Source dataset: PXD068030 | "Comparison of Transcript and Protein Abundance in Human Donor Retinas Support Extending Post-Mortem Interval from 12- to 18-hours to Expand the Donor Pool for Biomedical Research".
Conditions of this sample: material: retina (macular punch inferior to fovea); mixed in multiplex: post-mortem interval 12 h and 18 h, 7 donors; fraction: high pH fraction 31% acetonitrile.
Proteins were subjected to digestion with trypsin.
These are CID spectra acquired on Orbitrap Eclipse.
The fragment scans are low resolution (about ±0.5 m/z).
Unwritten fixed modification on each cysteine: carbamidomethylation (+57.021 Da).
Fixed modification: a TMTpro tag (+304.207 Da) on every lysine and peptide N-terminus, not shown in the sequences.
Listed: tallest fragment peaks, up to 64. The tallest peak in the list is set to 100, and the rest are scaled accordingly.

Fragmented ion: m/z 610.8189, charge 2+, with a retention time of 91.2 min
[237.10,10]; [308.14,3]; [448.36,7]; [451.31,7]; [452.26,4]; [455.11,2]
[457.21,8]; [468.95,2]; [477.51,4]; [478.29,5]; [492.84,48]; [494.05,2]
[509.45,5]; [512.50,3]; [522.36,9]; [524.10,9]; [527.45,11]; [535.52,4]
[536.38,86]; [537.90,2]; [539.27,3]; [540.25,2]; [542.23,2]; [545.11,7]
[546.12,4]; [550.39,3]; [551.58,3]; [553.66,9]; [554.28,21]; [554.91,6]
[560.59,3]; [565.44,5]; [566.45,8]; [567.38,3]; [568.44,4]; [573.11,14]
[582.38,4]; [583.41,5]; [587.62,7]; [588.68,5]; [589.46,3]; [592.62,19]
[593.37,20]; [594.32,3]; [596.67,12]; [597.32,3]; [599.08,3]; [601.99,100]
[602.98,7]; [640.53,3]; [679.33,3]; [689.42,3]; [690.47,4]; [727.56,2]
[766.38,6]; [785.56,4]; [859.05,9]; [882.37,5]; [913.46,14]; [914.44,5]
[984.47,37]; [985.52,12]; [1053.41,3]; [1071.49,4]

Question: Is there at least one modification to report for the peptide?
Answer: No reportable modification.

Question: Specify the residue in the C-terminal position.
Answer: It is methionine (M).

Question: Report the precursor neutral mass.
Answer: 1219.623 Da. Working: subtract the proton mass 1.00728 from the m/z, then multiply by 2.

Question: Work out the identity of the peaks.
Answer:
237.10  y2 +SM
308.14  y3 +A
455.11  y4 +F
542.23  y5 +S
565.44  b2 +FL
679.33  b3 +N
766.38  b4 +S
913.46  b5 +F
984.47  b6 +A
1071.49  b7 +S
524.10  y5-H2O
601.99  precursor-H2O²⁺
914.44  b5 13C
985.52  b6 13C

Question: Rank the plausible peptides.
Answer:
- FLNSFASM (0.99)

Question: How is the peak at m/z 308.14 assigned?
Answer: The annotation at m/z 308.14 is y3, which stands for the last 3 residues (ASM), charge 1+.

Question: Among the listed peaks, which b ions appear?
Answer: b2, b3, b4, b5, b6 and b7.

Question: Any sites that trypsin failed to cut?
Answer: No missed cleavages.

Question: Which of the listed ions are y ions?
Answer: y2, y3, y4 and y5.